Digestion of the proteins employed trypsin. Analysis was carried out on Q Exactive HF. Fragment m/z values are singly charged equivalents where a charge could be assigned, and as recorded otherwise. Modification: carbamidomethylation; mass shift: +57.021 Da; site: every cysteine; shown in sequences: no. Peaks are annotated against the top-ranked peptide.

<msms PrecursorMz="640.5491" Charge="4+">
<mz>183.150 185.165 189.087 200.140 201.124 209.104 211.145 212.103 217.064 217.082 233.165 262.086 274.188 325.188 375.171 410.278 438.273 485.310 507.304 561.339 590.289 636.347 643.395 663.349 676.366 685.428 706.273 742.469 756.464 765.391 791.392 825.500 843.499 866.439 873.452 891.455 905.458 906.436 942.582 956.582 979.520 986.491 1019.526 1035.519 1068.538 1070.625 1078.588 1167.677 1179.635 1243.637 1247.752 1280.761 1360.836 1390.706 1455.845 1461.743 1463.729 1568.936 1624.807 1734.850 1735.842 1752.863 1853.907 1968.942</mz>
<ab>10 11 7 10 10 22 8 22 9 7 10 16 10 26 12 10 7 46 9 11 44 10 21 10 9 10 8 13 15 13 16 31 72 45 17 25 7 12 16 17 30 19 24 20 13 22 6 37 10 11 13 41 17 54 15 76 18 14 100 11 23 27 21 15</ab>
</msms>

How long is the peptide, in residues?
Peptide length = 21 residues.

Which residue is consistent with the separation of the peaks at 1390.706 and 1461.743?
The residue matching the gap of 71.037 is alanine (A), residue mass 71.037.

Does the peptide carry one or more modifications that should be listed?
Yes, it has oxidation on M1.

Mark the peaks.
y4 at 590.289, y8 at 986.491, y10 at 1243.637, y11 at 1390.706, y12 at 1461.743, y13 at 1624.807, y14 at 1752.863, y15 at 1853.907, y16 at 1968.942, b2 at 262.086, b3 at 375.171, b6 at 706.273, y14-H2O at 1734.850, y14-NH3 at 1735.842

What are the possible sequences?
M(ox)NLDTDTQYAFTRPIADHMFR
Confidence: 99%
Next best: n/a

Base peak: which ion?
m/z 1624.807, ion y13, the last 13 residues (YAFTRPIADHMFR), charge 1+.

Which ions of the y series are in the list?
y4, y8, y10, y11, y12, y13, y14, y15 and y16.